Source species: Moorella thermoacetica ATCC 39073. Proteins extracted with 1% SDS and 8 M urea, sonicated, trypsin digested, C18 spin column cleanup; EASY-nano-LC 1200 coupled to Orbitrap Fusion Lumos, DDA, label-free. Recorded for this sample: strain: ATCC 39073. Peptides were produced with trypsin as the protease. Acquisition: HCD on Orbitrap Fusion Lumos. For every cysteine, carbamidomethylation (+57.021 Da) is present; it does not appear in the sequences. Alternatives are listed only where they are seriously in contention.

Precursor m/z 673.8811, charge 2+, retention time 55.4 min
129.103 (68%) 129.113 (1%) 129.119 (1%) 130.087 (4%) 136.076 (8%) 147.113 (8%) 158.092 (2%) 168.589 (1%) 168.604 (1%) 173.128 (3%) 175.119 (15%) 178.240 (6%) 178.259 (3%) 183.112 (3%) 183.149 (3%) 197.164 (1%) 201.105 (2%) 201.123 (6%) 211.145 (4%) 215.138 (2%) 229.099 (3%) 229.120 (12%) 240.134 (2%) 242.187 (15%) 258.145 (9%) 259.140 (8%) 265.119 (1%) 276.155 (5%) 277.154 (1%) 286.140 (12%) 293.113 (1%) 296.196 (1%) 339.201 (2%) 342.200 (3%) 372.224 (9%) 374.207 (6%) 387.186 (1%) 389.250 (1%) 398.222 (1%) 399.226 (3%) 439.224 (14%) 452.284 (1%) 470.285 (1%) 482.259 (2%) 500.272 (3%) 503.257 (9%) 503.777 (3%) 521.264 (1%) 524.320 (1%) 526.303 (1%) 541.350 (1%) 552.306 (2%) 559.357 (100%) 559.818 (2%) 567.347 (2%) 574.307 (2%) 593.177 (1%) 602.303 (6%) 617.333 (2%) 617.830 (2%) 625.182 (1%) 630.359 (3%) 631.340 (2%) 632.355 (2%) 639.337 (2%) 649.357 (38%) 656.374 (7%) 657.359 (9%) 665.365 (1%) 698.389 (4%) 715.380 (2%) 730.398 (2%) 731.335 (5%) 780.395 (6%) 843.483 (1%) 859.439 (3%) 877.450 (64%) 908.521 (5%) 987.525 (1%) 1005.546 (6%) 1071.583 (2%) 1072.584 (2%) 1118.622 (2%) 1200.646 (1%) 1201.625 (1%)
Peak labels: {"y1-18": 129.10, "y1-17": 130.09, "Imm-Y": 136.08, "y1": 147.11, "a2": 201.12, "b2": 229.12, "y2-18": 258.15, "y2": 276.16, "b3": 342.20, "int. PLY": 374.21, "b7(2+)": 398.22, "y3": 439.22, "b4-18": 452.28, "y4": 552.31, "y9(2+)": 559.82, "b5": 567.35, "int. PMPLY": 602.30, "y10(2+)": 617.33, "y10(2+) isotope": 617.83, "y5-18": 631.34, "y5": 649.36, "precursor-17(2+)": 665.37, "b6": 698.39, "y6": 780.40, "y7-18": 859.44, "y7": 877.45, "b8": 908.52, "y8-18": 987.53, "y8": 1005.55, "b9": 1071.58, "b9 isotope": 1072.58, "y9": 1118.62, "b10": 1200.65}
Best match: LDLKPMPLYEK (90%)
Modified residues: none
Chemical formula: C63H103N13O17S
Monoisotopic mass: 1345.7316 Da
Explained intensity: 52%
Order taken from the database: none